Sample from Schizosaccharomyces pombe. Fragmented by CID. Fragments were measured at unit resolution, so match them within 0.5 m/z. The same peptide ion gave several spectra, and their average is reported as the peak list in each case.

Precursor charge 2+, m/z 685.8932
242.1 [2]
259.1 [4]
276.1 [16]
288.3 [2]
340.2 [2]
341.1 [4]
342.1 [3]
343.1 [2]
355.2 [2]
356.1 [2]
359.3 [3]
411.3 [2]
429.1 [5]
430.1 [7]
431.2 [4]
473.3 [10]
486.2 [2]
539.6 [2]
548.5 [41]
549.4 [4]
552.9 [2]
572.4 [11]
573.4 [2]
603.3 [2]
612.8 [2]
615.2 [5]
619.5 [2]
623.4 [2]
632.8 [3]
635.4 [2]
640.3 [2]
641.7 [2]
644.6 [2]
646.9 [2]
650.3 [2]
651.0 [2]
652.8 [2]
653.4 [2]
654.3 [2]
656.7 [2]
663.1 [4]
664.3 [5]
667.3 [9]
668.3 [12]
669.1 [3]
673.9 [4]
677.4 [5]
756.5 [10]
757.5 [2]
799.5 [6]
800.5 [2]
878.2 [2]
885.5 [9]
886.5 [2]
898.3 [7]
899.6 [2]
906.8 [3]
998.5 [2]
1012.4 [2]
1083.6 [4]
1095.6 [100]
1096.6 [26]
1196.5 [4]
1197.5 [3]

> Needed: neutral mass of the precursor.
With 1.00728 as the proton mass, (m/z − 1.00728) × 2 = 1369.772 Da.

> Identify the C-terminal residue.
R, that is, arginine.

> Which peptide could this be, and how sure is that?
FQPLEAIVNALR [very strong]

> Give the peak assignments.
288.3 y2 | 359.3 y3 | 473.3 y4 | 572.4 y5 | 756.5 y7 | 885.5 y8 | 1095.6 y10 | 548.5 y10(2+) | 276.1 b2 | 615.2 b5 | 799.5 b7 | 1083.6 b10 | 259.1 b2-17 | 668.3 b6-18 | 573.4 y5+i | 757.5 y7+i | 800.5 b7+i | 886.5 y8+i | 1096.6 y10+i